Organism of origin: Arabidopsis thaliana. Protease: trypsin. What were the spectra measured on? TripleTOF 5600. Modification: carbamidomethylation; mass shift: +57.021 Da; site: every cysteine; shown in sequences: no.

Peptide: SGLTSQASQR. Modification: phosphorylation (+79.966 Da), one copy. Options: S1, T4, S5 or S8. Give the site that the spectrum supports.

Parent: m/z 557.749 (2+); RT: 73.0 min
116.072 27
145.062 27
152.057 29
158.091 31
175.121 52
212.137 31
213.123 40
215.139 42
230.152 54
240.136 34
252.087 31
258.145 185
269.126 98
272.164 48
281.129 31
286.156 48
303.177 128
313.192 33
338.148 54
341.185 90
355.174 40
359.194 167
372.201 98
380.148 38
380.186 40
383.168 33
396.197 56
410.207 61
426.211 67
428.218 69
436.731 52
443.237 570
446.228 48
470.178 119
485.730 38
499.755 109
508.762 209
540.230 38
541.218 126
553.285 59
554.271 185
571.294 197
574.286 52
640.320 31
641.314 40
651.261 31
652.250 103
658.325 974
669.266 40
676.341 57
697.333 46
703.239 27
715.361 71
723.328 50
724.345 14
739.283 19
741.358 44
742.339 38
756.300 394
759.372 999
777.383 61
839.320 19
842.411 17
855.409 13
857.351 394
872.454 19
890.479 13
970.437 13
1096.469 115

The position is S8, as in SGLTSQAS(+79.97)QR. The assignment to S8 agrees with y3 at 470.178, y4 at 541.218 and b6 at 574.286, while the assignment to S5 does not. Agreement with b4 at 359.194, y4 at 541.218 and y6 at 756.300 is found for S8 but not for T4. What is seen for b3 at 258.145, y6 at 756.300 and y7 at 857.351 fits S8 and does not fit S1.

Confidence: very strong
Fragment matches: 175.121: y1, 303.177: y2, 470.178: y3, 541.218: y4, 669.266: y5, 756.300: y6, 857.351: y7, 970.437: y8, 485.730: y8²⁺, 145.062: b2, 258.145: b3, 359.194: b4, 446.228: b5, 574.286: b6, 158.091: y1-NH3, 286.156: y2-NH3, 372.201: y3-H3PO4, 443.237: y4-H3PO4, 571.294: y5-H3PO4, 651.261: y5-H2O, 652.250: y5-NH3, 658.325: y6-H3PO4, 739.283: y6-NH3, 759.372: y7-H3PO4, 380.186: y7-H3PO4²⁺, 872.454: y8-H3PO4, 436.731: y8-H3PO4²⁺, 240.136: b3-H2O, 341.185: b4-H2O, 428.218: b5-H2O, 842.411: b9-H3PO4, 230.152: a3, 508.762: prec-H3PO4²⁺, 215.139: int. LT, 272.164: int. GLT